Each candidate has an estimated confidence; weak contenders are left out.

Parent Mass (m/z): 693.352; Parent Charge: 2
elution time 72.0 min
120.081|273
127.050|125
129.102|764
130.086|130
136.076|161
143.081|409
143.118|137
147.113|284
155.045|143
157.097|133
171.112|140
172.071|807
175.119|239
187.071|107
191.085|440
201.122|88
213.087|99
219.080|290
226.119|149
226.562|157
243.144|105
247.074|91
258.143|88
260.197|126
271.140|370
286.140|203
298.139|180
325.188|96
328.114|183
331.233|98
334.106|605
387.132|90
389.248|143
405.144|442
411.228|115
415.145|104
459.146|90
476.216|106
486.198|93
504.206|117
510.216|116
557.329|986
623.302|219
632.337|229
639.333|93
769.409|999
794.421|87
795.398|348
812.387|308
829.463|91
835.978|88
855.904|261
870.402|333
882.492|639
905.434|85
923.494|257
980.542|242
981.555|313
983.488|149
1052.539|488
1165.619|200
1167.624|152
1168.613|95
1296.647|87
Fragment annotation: 129.102 (y1-H2O+); 130.086 (y1-NH3+); 147.113 (y1+); 191.085 (a2+); 219.080 (b2+); 260.197 (y2+); 286.140 (int DAV); 298.139 (int PEA); 331.233 (y3+); 334.106 (b3+); 387.132 (b4-H2O+); 405.144 (b4+); 476.216 (a5+); 486.198 (b5-H2O+); 504.206 (b5+); 510.216 (int PDPEA); 557.329 (y5+); 623.302 (int PDPEAL); 769.409 (y7+); 882.492 (y8+); 981.555 (y9+); 1167.624 (y11+)
Peptide call: SMDAVLPDPEALK
Certainty: confident
Not ruled out: none in contention
Molecular formula: C60H100N14O21S; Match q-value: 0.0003; From protein: Type I restriction enzyme endonuclease subunit (Ferpe_0555, H9UAZ7); Protein positions: 794-806; Measured neutral mass: 1384.689 Da; Residues the ladder does not order: S1-M2, P7-D8, P9-E10
Apparently also in the isolation window: GNVVSPDDMIEKYGADTLR (3+, m/z 694.01): 172.071 (b2+); 175.119 (y1+); 271.140 (b3+); 389.248 (y3+); 632.337 (y6+); 795.398 (y7+); 923.494 (y8+); 1052.539 (y9+); 1165.619 (y10+)

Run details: The sample under study is from Fervidobacterium pennivorans DSM 9078. The sample: strain: DSM 9078; genome: CP003260. The protease here was trypsin. Note that the instrument was Orbitrap Exploris 480.